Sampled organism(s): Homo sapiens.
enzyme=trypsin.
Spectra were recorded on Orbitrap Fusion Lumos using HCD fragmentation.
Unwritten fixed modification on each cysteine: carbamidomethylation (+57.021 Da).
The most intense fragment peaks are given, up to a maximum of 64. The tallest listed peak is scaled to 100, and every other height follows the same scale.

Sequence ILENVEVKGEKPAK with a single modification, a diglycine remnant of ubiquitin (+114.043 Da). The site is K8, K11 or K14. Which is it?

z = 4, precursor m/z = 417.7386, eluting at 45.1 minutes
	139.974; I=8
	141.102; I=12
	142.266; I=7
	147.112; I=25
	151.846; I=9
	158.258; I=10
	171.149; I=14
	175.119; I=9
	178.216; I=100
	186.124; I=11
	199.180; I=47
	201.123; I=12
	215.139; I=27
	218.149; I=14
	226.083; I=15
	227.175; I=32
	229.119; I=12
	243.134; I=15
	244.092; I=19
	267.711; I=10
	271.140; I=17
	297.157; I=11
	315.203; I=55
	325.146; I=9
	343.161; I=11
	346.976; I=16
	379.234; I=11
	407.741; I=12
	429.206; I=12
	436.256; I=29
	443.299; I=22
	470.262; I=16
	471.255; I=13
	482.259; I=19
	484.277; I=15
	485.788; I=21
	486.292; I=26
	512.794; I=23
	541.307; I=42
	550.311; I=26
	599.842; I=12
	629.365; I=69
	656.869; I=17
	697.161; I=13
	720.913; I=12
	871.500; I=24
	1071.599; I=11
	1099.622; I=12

y4+ at 443.299 and y6+ at 629.365: consistent with K8, not with K11. Looking at y1+ at 147.112, y3+ at 315.203 and y6+ at 629.365, the match is with K8, not with K14. The modification lies on K8, hence ILENVEVK[+114.0429]GEKPAK.

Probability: 99%
Peak identities: y6+ at 629.365; y3+ at 315.203; a2+ at 199.180; y9-H2O++ at 541.307; b2+ at 227.175; y7++ at 436.256; int LE-CO at 215.139; y9++ at 550.311; y1+ at 147.112; y7+ at 871.500; y4+ at 443.299; y8++ at 485.788; int EN at 244.092; y11++ at 656.869; b4+ at 470.262; int LE at 243.134; int EN-H2O at 226.083; b12+++ at 484.277; y2+ at 218.149; int EVK[+114.0429] at 471.255; y2-NH3+ at 201.123; y10++ at 599.842; int VE at 229.119; y9+ at 1099.622; int ENV at 343.161